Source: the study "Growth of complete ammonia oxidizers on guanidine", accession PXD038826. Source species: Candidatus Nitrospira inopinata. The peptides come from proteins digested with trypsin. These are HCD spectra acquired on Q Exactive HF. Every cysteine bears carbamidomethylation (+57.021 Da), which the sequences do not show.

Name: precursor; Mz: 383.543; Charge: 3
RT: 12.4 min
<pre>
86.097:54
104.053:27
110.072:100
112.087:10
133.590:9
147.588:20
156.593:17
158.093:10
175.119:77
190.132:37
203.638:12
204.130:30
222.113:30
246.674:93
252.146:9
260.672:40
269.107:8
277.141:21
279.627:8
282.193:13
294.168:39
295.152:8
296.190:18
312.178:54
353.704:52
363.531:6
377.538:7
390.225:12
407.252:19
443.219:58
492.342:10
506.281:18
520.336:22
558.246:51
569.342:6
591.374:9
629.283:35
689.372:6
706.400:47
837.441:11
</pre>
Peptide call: HRLLADMHR
Estimated confidence: high, 99%
Calculated mass: 1147.6033 Da; Intensity explained: 83%; Taxon: Candidatus Nitrospira; Neutral mass: 1147.607 Da
Labelled peaks: 110.072: Imm-H, 175.119: y1, 443.219: y3, 86.097: Imm-L/I, 312.178: y2, 353.704: b6^2, 558.246: y4, 706.400: b6, 260.672: b4^2, 294.168: b2, 629.283: y5, 222.113: y3^2, 204.130: b3^2, 104.053: Imm-M, 520.336: b4, 277.141: b2-NH3, 147.588: b2^2, 407.252: b3, 506.281: y8^2, 296.190: b5^2, 156.593: y2^2, 390.225: b3-NH3, 837.441: b7, 492.342: a4, 158.093: y1-NH3, 112.087: Imm-R-NH3, 591.374: b5, 279.627: y4^2, 269.107: internal MH, 295.152: y2-NH3, 377.538: p-H2O^3, 689.372: b6-NH3